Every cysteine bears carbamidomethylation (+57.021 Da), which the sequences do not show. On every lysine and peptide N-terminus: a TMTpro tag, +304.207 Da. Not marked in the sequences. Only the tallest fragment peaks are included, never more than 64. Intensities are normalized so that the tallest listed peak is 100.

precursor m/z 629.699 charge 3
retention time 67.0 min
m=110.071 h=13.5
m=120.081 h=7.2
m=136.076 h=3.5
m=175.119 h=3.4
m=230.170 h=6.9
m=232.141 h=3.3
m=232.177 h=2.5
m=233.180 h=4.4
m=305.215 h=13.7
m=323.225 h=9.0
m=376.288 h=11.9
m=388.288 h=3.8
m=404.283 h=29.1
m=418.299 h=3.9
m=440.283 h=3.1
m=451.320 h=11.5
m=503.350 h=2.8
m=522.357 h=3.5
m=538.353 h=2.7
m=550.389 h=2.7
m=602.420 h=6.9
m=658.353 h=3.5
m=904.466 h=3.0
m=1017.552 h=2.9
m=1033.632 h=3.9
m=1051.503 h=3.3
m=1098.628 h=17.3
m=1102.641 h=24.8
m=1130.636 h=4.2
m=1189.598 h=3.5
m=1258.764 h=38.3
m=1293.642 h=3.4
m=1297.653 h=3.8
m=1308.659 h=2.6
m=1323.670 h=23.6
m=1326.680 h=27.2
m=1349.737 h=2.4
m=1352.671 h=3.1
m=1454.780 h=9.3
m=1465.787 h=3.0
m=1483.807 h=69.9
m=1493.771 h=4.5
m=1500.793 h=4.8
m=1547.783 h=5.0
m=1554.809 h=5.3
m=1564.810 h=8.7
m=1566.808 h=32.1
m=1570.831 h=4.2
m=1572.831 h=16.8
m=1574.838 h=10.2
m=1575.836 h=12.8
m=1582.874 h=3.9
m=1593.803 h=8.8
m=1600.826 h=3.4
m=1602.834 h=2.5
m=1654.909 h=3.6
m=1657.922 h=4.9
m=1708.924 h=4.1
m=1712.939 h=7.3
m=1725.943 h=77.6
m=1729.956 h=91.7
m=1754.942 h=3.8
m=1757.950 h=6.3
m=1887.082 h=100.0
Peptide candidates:
1) VPAANILSQESK, carrying a sodium ion in place of a proton (+21.982 Da) at an undetermined site [90%]
From protein: Isovaleryl-CoA dehydrogenase, mitochondrial (Ivd, P12007); Organism: Rattus norvegicus; Measured neutral mass: 1886.075 Da
Peak assignments:
intact tag	305.215
a1	376.288
b1	404.283
y1	451.320
y2	538.353
y5	904.466
y6	1017.552
y7	1130.636
b10	1349.737
y11-H2O	1465.787
y11	1483.807
parent	1887.082

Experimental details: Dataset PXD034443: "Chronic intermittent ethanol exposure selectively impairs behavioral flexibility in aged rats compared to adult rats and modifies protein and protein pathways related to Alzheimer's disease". The specimen is from Rattus norvegicus. The protein sample was treated with trypsin for digestion. Mass spectrometer: Q Exactive HF.